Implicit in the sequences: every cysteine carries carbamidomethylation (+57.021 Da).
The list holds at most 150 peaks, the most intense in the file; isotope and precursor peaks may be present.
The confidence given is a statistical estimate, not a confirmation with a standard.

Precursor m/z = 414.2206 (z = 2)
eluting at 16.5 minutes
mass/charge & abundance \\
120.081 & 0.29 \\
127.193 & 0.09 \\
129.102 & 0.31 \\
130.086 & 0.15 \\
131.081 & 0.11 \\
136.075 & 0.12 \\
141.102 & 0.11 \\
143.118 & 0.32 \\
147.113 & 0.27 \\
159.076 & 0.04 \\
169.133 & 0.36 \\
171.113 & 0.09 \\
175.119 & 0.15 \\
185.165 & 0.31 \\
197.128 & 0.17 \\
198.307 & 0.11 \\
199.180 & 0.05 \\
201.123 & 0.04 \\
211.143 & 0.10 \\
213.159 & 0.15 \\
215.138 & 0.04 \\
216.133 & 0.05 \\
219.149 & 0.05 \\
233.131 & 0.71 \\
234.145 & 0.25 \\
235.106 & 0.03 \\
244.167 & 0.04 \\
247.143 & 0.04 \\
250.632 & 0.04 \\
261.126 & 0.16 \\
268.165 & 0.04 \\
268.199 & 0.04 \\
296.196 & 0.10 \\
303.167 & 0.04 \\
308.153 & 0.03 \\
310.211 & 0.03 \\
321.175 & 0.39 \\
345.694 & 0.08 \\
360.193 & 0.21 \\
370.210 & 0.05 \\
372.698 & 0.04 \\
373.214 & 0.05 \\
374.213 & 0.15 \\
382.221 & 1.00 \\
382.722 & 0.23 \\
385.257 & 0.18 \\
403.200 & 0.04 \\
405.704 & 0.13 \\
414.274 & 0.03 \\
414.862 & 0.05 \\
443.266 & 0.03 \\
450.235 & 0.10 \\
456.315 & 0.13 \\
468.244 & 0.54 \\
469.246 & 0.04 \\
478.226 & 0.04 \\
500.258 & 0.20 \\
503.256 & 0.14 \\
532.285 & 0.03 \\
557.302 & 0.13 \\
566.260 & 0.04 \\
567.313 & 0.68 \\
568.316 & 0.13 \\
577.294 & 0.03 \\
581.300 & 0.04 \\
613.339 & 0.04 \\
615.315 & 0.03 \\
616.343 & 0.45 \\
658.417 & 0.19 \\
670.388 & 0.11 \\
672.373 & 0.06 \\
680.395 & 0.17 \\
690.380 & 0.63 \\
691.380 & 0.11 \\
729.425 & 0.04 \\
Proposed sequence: M[+15.9949]LVFSSK (98%)
Mods: oxidation on M1
Elemental formula: C37H62N8O11S
Theoretical neutral mass: 826.4259 Da
Precursor mass error: +0.9 ppm
Protein: Golgi reassembly-stacking protein 2 (GORASP2, A0A2B4SQB0)
Protein's organism: Stylophora pistillata
Observed mass: 826.427 Da
Residues whose order the peaks leave open: none
What each peak is: F immonium 120.081 | y1-H2O 129.102 | y1-NH3 130.086 | y1 147.113 | b2-CH4SO 197.128 | y2-H2O 216.133 | a2 233.131 | y2 234.145 | b2 261.126 | b3-CH4SO 296.196 | y3-H2O 303.167 | y3 321.175 | b3 360.193 | precursor-CH4SO++ 382.221 | precursor-CH4SO++ iso1 382.722 | precursor-NH3++ 405.704 | b4-CH4SO 443.266 | y4-H2O 450.235 | y4 468.244 | y4 iso1 469.246 | y5 567.313 | y5 iso1 568.316 | y6 680.395

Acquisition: Proteins were digested with trypsin. Fragmentation was carried out by HCD.